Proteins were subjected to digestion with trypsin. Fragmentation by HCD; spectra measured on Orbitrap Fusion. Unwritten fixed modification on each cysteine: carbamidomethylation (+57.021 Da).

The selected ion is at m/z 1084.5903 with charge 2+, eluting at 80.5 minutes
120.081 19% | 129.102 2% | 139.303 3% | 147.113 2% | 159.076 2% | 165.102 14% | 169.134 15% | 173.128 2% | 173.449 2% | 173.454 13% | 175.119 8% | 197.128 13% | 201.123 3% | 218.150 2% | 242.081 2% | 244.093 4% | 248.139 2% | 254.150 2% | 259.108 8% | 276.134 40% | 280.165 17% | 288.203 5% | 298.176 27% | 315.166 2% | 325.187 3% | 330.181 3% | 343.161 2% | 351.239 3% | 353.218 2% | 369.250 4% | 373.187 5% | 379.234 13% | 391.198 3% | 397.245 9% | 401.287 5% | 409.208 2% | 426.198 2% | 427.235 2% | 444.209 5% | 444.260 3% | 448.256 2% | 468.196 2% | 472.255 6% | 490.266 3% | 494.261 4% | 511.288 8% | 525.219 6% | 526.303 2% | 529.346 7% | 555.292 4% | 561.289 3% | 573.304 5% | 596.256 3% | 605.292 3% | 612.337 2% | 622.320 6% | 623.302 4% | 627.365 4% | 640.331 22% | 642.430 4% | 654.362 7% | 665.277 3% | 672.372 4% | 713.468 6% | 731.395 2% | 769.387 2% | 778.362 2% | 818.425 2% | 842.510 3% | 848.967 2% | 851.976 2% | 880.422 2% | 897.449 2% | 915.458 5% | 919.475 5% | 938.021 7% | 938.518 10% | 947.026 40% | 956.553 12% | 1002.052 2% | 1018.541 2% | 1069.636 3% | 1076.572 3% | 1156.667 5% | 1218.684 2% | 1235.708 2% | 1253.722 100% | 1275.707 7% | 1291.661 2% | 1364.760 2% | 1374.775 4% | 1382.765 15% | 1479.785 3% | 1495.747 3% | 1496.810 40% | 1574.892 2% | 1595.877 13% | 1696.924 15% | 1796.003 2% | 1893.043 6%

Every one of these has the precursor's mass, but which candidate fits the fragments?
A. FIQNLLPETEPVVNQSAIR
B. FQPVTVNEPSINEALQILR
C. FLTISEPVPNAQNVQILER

Choose B, FQPVTVNEPSINEALQILR.

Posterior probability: 0.99
Peak annotations:
- F immonium, 120.081
- internal PV-CO, 169.134
- internal VT-CO, 173.128
- y1, 175.119
- internal PV, 197.128
- internal VT, 201.123
- internal NE, 244.093
- a2, 248.139
- b2-NH3, 259.108
- b2, 276.134
- internal PVT-H2O, 280.165
- y2, 288.203
- internal PVT, 298.176
- internal TVN, 315.166
- internal QPV, 325.187
- internal VNE, 343.161
- b3, 373.187
- internal PVTV, 397.245
- y3, 401.287
- internal TVNE, 444.209
- a4, 444.260
- b4, 472.255
- internal PVTVN, 511.288
- y4, 529.346
- b5-H2O, 555.292
- b5, 573.304
- y11^2, 627.365
- internal PVTVNE, 640.331
- y5, 642.430
- b6-H2O, 654.362
- b6, 672.372
- y6, 713.468
- b7-NH3, 769.387
- y7, 842.510
- y15^2, 848.967
- b8-H2O, 897.449
- b8, 915.458
- y17-H2O^2, 938.021
- y17-NH3^2, 938.518
- y17^2, 947.026
- y8, 956.553
- y18-H2O^2, 1002.052
- y9, 1069.636
- y10, 1156.667
- y11-H2O, 1235.708
- y11, 1253.722
- y12-H2O, 1364.760
- y12, 1382.765
- y13-NH3, 1479.785
- y13, 1496.810
- y14, 1595.877
- y15, 1696.924
- y16, 1796.003
- y17, 1893.043